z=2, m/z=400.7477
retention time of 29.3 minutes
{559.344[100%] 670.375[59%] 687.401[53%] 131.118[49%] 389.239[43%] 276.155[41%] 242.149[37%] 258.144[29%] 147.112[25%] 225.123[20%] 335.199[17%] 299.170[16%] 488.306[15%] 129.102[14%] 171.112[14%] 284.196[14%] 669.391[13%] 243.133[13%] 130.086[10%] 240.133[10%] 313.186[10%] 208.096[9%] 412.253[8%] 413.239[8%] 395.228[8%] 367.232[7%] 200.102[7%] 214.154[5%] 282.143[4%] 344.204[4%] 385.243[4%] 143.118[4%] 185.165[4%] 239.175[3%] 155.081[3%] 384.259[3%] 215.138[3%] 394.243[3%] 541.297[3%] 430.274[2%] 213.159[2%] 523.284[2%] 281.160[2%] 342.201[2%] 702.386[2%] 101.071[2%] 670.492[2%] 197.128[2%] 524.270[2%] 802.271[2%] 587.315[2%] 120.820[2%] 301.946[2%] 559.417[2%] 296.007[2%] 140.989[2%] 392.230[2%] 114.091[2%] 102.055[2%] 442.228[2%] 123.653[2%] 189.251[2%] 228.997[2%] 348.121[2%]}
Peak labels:
147.112,y(1) +K
276.155,y(2) +E
389.239,y(3) +I
488.306,y(4) +V
559.344,y(5) +A
687.401,y(6) +Q
344.204,y(6)^2+
242.149,b(2) +IQ
313.186,b(3) +A
412.253,b(4) +V
129.102,y(1)-H2O
130.086,y(1)-NH3
258.144,y(2)-H2O
669.391,y(6)-H2O
670.375,y(6)-NH3
335.199,y(6)-H2O^2+
225.123,b(2)-NH3
394.243,b(4)-H2O
395.228,b(4)-NH3
214.154,a(2)
384.259,a(4)
392.230,prec-NH3^2+
143.118,internal AV-CO
171.112,internal AV
185.165,internal VI-CO
200.102,internal QA
213.159,internal VI
215.138,internal IE-CO
243.133,internal IE
284.196,internal AVI
299.170,internal QAV
342.201,internal VIE
413.239,internal AVIE
101.071,immonium Q
102.055,immonium E
Candidate sequences: {"IQAVIEK": 0.98}
Modified residues: none; Monoisotopic mass: 799.4804 Da; Error: +0.6 ppm; Intensity explained: 82%; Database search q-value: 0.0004; Measured neutral mass: 799.481 Da

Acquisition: This sample is of Marchantia polymorpha origin. Conditions of this sample: run type: fraction series; material: thallus with rhizoids; pooled conditions: Tak-1, Tak-2, Mpfer-1, Mpmri-1; extract: strong cation exchange fractionation; fraction: SCX fraction 5. Digested with trypsin. Spectra from Q Exactive Plus, fragmentation method HCD.